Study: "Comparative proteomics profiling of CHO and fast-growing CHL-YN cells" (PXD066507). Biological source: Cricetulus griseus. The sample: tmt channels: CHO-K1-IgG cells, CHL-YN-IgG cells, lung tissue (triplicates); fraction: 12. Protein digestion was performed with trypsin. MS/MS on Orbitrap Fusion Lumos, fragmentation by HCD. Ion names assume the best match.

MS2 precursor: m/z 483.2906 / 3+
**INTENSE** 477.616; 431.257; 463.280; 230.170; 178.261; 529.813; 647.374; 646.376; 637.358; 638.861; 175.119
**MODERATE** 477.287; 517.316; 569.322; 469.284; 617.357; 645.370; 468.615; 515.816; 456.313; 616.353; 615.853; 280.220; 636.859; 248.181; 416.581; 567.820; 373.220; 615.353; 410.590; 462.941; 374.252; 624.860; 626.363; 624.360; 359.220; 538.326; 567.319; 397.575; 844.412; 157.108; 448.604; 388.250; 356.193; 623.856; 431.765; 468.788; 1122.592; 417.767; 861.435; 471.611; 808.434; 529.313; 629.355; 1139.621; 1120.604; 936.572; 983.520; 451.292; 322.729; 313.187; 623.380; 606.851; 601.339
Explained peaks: 175.119 is y(1) +R, 373.220 is y(3) +PT, 861.435 is y(8), 322.729 is b(2)++ +[+229.1629]-K[+229.1629]G, 388.250 is b(3)++ +M, 431.765 is b(4)++ +S, 538.326 is b(6)++ +GR, 157.108 is y(1)-H2O, 356.193 is y(3)-NH3, 844.412 is y(8)-NH3, 529.813 is b(6)-NH3++, 477.287 is precursor-H2O+++, 477.616 is precursor-NH3+++, 230.170 is whole tag
Interpretation: [+229.1629]-K[+229.1629]GMSGRPTR - very strong, 99%
Modified residues: a TMT 6/10/11-plex tag on the N-terminus and a TMT 6/10/11-plex tag on K1
Precursor error: +0.3 ppm
Cleavages seen: 6 of 8
Observed mass: 1446.850 Da